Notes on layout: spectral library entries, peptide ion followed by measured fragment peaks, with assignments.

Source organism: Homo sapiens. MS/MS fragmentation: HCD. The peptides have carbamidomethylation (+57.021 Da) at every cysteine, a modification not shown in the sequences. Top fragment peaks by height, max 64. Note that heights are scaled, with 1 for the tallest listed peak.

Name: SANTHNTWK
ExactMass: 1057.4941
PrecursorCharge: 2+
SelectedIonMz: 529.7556
mz: [900.4362,883.4117,876.3803,848.3882,786.3934,745.3391,726.3208,708.3085,691.2982,688.3202,685.3450,667.3369,625.2726,551.2638,548.2866,521.2457,511.2271,493.2190,486.2400,483.2338,465.2205,452.1923,450.7220,442.7082,442.2119,441.7180,438.6942,434.2423,424.6960,400.6949,393.7016,376.6791,373.1737,366.1802,364.6604,364.1679,361.2212,359.1767,355.6543,353.1573,348.1674,344.6631,343.1766,333.1933,323.1481,305.1364,291.1213,280.6336,252.1084,239.1144,216.0992,186.0882,185.0929,175.1195,169.0614,167.0821,159.0922,159.0770,157.0979,147.1134,131.0821,130.0869,129.1029,110.0721]
y: [0.400,0.120,0.441,0.183,0.448,0.316,0.218,0.191,0.288,0.126,0.521,0.108,0.150,0.191,0.509,0.161,0.163,0.116,0.104,0.120,0.111,0.176,0.268,0.114,0.202,0.152,0.412,0.249,0.174,0.511,0.117,0.110,1.000,0.109,0.118,0.135,0.232,0.284,0.111,0.177,0.142,0.206,0.182,0.282,0.107,0.142,0.111,0.127,0.247,0.162,0.165,0.142,0.215,0.126,0.166,0.221,0.495,0.475,0.282,0.477,0.950,0.453,0.461,0.600]
ion: ["y7","y7-NH3",null,null,"y6",null,"b7","b7-H2O",null,null,"y5","y5-H2O","b6",null,"y4","prec-NH3++","b5","b5-H2O","y8++","a5",null,null,"y7++",null,"y7-NH3++","y7-H2O++",null,"y3",null,null,"y6++",null,null,null,null,null,null,null,null,"internal-NTH",null,null,"y5++","y2",null,null,null,null,"internal-HN","internal-TH","internal-NT","internal-AN",null,null,null,null,"immonium W","b2",null,"y1","a2","y1-NH3","y1-H2O","immonium H"]
Match confidence: near certain, 99%